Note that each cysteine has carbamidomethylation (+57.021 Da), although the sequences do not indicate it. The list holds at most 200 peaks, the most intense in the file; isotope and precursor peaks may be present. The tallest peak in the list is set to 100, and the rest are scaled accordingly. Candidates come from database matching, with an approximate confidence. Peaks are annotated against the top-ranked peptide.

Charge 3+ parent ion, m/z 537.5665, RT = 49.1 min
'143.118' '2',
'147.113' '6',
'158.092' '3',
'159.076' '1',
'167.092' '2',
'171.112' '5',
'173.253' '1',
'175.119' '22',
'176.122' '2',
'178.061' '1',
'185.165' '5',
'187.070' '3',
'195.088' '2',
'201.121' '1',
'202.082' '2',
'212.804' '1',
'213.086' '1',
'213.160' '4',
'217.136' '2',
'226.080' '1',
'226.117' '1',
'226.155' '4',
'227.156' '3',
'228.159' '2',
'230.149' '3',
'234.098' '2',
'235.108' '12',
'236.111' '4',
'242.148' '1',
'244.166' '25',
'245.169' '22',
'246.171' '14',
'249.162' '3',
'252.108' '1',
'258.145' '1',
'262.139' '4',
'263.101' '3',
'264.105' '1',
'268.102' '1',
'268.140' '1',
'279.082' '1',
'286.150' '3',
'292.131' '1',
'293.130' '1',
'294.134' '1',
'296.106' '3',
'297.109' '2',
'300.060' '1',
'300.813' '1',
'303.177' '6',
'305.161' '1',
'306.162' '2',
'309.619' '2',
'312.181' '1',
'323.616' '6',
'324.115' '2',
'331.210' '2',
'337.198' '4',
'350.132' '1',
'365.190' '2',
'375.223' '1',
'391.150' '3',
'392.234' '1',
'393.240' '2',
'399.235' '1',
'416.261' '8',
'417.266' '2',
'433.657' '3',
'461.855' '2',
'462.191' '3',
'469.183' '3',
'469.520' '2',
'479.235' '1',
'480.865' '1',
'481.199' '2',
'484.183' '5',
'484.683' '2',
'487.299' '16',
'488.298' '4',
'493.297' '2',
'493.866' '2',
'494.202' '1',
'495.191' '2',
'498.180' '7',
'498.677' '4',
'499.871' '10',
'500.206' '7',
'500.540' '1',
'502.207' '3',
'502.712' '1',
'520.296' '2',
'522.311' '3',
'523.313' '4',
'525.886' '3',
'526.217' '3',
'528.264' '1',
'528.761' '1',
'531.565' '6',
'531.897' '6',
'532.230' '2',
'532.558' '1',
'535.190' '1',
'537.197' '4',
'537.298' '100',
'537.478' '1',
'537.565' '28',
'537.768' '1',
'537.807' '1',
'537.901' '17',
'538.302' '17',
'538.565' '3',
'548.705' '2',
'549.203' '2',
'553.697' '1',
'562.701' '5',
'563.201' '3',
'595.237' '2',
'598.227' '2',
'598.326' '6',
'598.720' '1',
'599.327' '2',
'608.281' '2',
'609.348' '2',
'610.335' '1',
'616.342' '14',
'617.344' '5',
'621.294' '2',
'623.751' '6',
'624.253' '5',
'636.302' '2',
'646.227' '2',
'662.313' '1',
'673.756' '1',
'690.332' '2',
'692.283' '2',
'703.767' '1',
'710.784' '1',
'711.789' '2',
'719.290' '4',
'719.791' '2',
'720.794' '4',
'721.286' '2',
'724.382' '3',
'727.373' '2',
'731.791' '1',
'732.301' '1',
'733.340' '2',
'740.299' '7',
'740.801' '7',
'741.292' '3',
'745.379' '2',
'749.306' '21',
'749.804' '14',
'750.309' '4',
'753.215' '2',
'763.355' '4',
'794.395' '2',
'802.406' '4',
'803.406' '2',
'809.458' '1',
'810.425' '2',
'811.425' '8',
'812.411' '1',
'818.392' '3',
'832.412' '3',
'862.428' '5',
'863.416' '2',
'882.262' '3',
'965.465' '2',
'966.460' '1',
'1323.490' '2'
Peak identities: 537.565 precursor 3+; 175.119 y1; 749.306 y14 2+; 537.901 precursor 3+ isotope; 487.299 y4; 616.342 y5; 749.804 y14 2+ isotope; 499.871 y14 3+; 416.261 y3; 498.180 b10 2+; 740.801 y14-NH3 2+; 500.206 y14 3+ isotope; 740.299 y14-H2O 2+; 623.751 y11 2+; 323.616 b7 2+; 531.897 precursor-H2O 3+ isotope; 531.565 precursor-H2O 3+; 598.326 y5-H2O; 303.177 y2; 617.344 y5 isotope; 171.112 b2; 562.701 b11 2+; 624.253 y11 2+ isotope; 802.406 y7; 750.309 y14 2+ 2nd isotope; 720.794 y13 2+; 337.198 a4; 498.677 b10 2+ isotope; 462.191 y12 3+ isotope; 286.150 y2-NH3; 563.201 b11 2+ isotope; 433.657 b9 2+; 187.070 int(GE); 158.092 y1-NH3; 599.327 y5-H2O isotope; 461.855 y12 3+; 176.122 y1 isotope; 965.465 y8; 365.190 b4; 532.230 precursor-H2O 3+ 2nd isotope; 167.092 int(GH-CO); 195.088 int(GH); 646.227 b7; 745.379 y6; 727.373 y6-H2O; 481.199 y13 3+ isotope; 598.227 b12 2+; 324.115 b7 2+ isotope; 595.237 y10 2+; 692.283 y12 2+; 143.118 a2; 417.266 y3 isotope; 711.789 y13-H2O 2+; 803.406 y7 isotope; 252.108 int(GGH); 159.076 int(GE-CO); 966.460 y8 isotope; 500.540 y14 3+ 2nd isotope; 553.697 b11-H2O 2+; 242.148 int(LQ); 480.865 y13 3+; 399.235 y3-NH3; 479.235 b6; 350.132 int(YGE)
Leading candidate: IGGHGGEYGEEALQR and a calcium ion in place of two protons (+37.947 Da), position not fixed by the fragments, probable
Neutral mass: 1609.678 Da

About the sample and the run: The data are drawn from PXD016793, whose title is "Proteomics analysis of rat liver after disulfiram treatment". Organism of origin: Rattus norvegicus. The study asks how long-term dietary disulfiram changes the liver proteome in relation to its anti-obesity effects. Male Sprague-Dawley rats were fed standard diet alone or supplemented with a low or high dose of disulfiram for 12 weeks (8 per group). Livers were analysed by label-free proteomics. Recorded for this sample: strain: Sprague-Dawley; material: liver; treatment: none (standard diet alone); dose: 0 mg/kg body weight; medium: standard diet; time: 12 weeks. Proteins were subjected to digestion with trypsin. Fragment spectra were generated by HCD and measured on Q Exactive.